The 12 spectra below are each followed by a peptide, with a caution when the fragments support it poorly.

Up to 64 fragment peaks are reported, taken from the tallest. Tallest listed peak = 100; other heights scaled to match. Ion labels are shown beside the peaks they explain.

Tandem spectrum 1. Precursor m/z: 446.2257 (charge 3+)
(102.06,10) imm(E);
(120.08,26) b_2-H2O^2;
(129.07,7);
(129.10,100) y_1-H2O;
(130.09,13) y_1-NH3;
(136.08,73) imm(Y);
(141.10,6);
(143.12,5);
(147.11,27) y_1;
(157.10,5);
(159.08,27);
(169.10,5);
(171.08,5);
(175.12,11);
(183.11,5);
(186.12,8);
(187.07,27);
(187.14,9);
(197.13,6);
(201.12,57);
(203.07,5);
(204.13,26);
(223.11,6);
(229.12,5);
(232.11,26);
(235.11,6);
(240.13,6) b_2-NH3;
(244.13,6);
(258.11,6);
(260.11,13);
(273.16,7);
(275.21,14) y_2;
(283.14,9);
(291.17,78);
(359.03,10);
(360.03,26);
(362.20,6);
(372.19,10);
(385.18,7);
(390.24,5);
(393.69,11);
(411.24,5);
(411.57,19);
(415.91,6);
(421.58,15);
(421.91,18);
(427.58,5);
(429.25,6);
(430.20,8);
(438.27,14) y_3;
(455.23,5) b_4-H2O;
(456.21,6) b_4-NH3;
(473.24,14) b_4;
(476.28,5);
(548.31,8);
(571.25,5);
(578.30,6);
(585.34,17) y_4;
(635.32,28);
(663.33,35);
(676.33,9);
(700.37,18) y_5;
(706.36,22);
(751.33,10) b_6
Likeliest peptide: KQESYN(+0.98)FYKK selected as M+1
ID confidence: 99%
Matched intensity: 35%

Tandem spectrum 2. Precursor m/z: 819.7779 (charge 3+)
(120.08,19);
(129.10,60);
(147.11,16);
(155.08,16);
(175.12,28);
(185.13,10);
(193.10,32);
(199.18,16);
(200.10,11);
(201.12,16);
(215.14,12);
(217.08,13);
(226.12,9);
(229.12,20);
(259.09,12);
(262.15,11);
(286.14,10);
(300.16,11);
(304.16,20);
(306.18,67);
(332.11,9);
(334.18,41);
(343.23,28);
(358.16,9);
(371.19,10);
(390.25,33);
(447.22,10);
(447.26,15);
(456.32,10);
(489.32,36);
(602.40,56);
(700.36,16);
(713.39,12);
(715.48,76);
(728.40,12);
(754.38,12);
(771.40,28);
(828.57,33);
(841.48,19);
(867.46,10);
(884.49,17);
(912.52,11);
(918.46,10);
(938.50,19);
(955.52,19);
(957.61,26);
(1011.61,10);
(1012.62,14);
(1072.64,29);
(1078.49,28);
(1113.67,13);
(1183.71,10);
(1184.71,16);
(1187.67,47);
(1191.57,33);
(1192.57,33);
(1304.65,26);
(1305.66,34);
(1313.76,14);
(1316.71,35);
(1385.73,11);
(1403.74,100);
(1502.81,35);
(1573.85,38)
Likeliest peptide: unknown

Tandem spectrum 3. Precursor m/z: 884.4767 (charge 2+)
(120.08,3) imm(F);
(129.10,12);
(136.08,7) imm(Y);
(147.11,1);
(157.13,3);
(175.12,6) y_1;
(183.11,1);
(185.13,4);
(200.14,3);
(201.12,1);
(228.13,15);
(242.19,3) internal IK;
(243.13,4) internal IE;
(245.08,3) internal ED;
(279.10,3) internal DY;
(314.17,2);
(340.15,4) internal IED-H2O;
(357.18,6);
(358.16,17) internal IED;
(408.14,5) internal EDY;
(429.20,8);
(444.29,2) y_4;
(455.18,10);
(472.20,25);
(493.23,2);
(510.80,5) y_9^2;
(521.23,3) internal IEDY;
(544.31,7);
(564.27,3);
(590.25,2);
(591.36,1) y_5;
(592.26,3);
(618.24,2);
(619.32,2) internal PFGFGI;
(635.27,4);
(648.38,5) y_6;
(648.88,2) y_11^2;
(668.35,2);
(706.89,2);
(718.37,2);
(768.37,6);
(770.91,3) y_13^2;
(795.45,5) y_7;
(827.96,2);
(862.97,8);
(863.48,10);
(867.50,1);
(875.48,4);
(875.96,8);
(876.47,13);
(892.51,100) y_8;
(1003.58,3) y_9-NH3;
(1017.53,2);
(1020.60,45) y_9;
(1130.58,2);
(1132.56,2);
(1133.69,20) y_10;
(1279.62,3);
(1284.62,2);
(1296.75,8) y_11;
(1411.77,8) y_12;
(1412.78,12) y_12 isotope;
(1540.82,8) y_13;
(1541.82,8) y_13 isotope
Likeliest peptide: (+42.01)-AIEDYIKPFGFGIVR selected as M+1
ID confidence: 99%
Matched intensity: 62%

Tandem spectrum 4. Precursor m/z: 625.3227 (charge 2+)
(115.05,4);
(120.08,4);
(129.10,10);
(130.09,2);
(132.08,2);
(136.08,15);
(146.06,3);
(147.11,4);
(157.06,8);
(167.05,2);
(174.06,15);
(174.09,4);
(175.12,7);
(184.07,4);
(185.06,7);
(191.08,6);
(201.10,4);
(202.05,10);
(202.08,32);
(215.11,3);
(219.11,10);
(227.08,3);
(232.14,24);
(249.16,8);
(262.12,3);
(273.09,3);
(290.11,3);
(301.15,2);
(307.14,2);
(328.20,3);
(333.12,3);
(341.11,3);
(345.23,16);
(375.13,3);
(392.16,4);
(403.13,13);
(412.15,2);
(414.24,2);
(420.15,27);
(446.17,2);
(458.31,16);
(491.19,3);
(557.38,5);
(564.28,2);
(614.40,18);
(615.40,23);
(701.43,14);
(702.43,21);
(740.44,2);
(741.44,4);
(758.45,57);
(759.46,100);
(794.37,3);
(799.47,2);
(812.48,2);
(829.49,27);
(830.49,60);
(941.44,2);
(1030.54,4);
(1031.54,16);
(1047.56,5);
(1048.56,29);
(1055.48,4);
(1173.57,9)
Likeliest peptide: no reliable match

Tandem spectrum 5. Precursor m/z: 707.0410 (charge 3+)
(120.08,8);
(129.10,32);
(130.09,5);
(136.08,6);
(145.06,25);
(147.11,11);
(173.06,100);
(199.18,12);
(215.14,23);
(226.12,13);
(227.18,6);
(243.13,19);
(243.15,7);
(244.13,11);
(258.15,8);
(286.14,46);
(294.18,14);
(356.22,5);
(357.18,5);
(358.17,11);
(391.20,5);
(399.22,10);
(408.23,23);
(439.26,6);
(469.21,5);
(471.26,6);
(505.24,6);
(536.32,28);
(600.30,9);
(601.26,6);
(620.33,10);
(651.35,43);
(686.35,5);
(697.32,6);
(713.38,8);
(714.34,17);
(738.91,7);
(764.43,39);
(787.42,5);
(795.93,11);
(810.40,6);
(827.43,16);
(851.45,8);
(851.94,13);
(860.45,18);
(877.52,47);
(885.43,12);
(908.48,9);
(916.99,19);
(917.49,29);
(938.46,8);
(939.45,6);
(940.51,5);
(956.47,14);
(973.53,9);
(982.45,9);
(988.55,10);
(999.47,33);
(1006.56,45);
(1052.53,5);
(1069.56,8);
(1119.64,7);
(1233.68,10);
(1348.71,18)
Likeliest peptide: no confident match

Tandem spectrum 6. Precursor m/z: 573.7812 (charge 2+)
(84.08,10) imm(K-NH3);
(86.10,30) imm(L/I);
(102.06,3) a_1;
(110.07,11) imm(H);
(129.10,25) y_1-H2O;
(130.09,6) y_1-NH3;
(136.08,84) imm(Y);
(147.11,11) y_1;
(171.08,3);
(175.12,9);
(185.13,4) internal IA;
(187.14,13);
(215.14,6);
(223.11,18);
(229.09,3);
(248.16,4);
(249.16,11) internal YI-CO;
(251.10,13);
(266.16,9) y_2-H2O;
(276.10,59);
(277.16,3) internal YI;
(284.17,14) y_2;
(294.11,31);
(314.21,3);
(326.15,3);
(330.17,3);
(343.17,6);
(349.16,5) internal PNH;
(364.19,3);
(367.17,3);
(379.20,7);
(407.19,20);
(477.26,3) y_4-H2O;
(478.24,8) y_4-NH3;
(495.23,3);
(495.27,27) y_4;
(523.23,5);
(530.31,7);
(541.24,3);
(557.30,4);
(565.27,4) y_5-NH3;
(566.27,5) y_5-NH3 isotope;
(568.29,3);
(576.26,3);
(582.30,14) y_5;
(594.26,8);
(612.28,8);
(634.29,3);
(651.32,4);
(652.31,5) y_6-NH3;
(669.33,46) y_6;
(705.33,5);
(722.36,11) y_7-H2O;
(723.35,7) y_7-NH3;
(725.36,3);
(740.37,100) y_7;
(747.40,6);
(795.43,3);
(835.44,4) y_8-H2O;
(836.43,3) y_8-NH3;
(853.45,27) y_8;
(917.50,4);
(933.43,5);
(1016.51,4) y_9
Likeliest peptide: (+42.01)-SYIASSPNHK selected as M+1
ID confidence: 90%
Matched intensity: 64%

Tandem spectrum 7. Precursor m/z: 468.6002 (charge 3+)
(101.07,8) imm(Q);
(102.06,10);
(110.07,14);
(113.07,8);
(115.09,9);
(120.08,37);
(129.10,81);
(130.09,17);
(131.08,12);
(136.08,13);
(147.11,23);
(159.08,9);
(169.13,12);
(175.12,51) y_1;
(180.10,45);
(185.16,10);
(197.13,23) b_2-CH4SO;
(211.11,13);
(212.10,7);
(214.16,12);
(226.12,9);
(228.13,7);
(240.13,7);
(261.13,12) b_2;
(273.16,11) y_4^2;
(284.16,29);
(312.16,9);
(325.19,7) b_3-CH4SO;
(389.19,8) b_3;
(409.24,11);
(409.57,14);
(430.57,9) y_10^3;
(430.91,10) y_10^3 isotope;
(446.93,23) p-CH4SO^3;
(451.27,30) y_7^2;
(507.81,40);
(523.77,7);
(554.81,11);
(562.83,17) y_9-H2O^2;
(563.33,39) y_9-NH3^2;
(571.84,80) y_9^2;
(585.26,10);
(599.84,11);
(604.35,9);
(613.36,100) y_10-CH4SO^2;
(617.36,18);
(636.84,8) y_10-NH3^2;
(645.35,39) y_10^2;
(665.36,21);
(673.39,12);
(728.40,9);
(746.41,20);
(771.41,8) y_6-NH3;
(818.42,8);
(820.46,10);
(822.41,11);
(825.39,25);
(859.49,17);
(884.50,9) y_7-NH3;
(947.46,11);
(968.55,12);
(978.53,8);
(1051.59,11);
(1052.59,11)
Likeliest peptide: IM(+15.99)QILKDRVDR selected as M+1
ID confidence: 99%
Matched intensity: 41%

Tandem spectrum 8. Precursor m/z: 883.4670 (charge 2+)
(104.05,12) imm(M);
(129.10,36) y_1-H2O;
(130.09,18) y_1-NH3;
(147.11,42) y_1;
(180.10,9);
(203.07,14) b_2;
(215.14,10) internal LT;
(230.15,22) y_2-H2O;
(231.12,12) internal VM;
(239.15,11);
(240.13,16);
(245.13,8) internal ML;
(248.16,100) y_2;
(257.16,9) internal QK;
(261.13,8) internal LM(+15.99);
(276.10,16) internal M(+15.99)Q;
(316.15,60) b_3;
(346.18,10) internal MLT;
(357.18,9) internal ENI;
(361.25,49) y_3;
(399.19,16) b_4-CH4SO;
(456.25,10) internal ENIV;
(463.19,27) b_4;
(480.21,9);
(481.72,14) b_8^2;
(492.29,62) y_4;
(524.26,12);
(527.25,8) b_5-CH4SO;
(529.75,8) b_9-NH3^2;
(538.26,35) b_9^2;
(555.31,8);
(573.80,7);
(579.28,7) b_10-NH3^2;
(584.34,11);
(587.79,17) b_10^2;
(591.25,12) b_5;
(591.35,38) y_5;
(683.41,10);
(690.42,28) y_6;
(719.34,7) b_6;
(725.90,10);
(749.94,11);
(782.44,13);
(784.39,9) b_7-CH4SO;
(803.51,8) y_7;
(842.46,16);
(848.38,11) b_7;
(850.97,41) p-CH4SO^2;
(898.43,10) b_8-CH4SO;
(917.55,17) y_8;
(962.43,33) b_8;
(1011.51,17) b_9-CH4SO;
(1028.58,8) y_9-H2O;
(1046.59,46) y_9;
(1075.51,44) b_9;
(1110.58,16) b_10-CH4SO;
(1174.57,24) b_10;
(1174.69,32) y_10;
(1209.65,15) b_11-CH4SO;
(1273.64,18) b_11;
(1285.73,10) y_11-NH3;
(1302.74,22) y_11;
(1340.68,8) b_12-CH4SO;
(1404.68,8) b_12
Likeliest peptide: SDLM(+15.99)QKENIVVMLTK selected as M+1
ID confidence: 99%
Matched intensity: 89%

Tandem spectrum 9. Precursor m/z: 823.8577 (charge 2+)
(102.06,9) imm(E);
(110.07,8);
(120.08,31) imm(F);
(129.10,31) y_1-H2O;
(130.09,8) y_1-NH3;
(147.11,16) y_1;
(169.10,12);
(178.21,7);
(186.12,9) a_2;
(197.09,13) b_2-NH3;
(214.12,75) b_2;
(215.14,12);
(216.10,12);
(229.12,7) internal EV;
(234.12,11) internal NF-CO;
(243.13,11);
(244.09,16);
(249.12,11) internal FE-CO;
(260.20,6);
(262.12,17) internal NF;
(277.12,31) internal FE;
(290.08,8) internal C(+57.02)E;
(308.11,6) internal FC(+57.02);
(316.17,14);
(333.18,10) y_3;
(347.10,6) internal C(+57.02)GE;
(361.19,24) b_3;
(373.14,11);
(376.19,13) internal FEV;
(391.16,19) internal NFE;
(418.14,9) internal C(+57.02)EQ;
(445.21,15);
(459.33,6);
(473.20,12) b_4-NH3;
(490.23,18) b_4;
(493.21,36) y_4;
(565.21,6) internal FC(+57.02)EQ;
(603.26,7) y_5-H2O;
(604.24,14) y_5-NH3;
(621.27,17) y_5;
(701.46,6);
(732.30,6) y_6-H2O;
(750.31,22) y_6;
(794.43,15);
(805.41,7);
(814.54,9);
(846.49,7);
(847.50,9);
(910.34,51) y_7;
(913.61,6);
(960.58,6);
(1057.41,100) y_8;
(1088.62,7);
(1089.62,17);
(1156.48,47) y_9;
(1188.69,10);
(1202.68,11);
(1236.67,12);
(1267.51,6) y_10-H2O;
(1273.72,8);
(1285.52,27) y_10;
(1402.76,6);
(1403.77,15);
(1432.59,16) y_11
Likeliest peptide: VNFEVFC(+57.02)EQC(+57.02)GEK selected as M+1
ID confidence: 99%
Matched intensity: 73%

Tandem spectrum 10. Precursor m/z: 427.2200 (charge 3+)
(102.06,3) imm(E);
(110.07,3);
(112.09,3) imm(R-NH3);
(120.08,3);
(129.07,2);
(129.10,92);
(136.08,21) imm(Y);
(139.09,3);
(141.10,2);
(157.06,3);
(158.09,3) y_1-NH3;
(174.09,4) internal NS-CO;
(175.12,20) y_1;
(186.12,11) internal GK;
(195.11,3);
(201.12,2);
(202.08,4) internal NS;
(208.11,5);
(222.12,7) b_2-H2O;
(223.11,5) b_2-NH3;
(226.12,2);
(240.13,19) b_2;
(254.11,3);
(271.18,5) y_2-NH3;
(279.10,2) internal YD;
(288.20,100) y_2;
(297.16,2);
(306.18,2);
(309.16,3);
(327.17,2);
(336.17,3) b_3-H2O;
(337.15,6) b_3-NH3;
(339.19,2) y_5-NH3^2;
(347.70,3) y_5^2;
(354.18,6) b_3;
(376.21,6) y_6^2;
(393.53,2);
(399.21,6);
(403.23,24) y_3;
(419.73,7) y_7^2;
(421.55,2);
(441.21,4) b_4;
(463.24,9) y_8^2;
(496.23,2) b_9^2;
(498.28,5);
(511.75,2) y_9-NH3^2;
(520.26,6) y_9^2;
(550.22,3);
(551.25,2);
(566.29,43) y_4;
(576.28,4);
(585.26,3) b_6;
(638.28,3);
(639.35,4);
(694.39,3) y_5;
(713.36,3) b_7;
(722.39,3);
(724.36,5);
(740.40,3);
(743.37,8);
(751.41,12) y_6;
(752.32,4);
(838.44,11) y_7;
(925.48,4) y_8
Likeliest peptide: (-18.01)-EKNSSGKYDLR selected as M+1
ID confidence: 99%
Matched intensity: 66%

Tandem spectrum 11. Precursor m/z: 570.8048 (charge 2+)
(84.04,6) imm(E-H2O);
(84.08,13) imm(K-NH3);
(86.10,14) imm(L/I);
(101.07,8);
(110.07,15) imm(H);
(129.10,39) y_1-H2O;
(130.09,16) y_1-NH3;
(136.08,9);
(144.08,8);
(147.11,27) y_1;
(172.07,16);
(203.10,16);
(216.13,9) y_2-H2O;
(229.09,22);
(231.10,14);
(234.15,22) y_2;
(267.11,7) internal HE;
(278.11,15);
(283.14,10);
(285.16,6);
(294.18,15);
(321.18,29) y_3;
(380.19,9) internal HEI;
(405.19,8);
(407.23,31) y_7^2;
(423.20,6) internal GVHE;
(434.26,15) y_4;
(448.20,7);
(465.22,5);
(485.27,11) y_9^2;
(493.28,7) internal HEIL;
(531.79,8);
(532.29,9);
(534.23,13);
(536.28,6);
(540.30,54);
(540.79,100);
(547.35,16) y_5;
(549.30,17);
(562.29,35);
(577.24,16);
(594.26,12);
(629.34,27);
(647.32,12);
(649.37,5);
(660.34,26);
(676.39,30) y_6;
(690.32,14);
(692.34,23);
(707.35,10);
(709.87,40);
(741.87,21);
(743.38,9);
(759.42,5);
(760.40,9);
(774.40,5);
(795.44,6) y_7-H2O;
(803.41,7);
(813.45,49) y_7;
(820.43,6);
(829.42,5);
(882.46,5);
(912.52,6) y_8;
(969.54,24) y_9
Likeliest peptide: (+42.01)-Q(+0.98)GVHEILSSK
ID confidence: 85%
Precursor mass error: +11.2 ppm
Matched intensity: 38%

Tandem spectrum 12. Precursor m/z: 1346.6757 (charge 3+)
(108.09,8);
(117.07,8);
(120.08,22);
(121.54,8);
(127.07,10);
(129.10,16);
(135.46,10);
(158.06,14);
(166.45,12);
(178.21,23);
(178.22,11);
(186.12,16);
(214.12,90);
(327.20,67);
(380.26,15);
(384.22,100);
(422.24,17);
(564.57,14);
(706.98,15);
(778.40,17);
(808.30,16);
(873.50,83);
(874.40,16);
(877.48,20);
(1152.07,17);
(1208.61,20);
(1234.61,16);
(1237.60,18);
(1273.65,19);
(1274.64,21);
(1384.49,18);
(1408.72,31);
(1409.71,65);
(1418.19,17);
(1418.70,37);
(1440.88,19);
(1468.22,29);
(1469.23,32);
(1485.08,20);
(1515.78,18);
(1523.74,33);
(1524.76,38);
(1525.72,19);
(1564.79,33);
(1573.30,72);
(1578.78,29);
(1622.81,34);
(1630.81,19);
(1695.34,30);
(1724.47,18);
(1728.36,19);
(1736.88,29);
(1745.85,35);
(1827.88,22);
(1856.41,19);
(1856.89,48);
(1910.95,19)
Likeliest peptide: no confident match

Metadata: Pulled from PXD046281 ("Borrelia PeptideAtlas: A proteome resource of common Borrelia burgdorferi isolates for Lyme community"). The sample under study is from Borreliella burgdorferi. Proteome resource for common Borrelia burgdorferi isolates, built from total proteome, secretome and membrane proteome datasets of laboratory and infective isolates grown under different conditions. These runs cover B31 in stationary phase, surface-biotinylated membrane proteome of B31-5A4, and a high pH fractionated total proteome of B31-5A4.